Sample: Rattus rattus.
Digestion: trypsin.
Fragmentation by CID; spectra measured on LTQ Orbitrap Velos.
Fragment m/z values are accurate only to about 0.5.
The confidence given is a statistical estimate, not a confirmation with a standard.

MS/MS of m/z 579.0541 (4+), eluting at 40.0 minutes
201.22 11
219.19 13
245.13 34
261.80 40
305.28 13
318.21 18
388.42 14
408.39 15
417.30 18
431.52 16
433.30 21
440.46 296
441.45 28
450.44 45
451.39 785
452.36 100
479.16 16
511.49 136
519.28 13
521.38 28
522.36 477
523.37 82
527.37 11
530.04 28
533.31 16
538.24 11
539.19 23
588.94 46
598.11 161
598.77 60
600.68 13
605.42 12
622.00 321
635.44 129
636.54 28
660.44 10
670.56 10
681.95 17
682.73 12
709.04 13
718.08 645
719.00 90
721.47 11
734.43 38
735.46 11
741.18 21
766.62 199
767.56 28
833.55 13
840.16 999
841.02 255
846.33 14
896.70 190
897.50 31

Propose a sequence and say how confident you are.
[iTRAQ8plex]-QGDEVSVHYDPM[Oxidation]IAK[iTRAQ8plex], near certain

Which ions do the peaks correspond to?
  840.16 b12^2
  451.39 y1
  718.08 b10^2
  522.36 y2
  440.46 y5^2
  766.62 b11^2
  896.70 b13^2
  635.44 y3
  452.36 y1 iso1
  523.37 y2 iso1
  261.80 y2^2
  734.43 b4
  636.54 y3 iso1
  741.18 y10^2
  735.46 b4 iso1